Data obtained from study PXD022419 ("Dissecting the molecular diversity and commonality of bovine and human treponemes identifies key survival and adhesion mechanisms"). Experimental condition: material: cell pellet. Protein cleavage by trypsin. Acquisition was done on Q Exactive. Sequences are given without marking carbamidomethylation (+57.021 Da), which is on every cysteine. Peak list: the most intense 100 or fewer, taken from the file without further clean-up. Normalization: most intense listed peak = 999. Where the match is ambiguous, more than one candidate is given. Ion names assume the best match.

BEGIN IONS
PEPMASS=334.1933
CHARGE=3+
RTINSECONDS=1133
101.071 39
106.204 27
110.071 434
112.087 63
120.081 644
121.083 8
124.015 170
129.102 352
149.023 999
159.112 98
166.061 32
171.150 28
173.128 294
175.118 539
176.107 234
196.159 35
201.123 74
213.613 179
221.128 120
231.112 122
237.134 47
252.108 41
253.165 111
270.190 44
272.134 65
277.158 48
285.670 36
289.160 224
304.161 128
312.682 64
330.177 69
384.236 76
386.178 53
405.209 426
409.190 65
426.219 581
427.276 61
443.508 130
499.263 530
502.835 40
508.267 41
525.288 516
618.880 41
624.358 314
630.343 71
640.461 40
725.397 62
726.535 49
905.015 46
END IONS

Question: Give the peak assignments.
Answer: 175.118 y1, 289.160 y2, 426.219 y3, 213.613 y3^2+, 525.288 y4, 624.358 y5, 312.682 y5^2+, 725.397 y6, 272.134 y2-NH3, 409.190 y3-NH3, 173.128 int. TV-CO, 201.123 int. TV, 237.134 int. VH, 252.108 int. HN, 110.071 immonium H, 112.087 immonium R-NH3, 120.081 immonium F, 121.083 immonium F 13C

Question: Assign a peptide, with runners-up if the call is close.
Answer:
  KFTVVHNR (firm, 99%)

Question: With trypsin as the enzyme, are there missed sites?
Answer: The peptide has 1, after K1.

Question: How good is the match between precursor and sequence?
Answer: Error in ppm: -3.3 (calculated m/z 334.1944).

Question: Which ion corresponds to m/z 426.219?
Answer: m/z 426.219 is y3: the last 3 residues (HNR), charge 1+.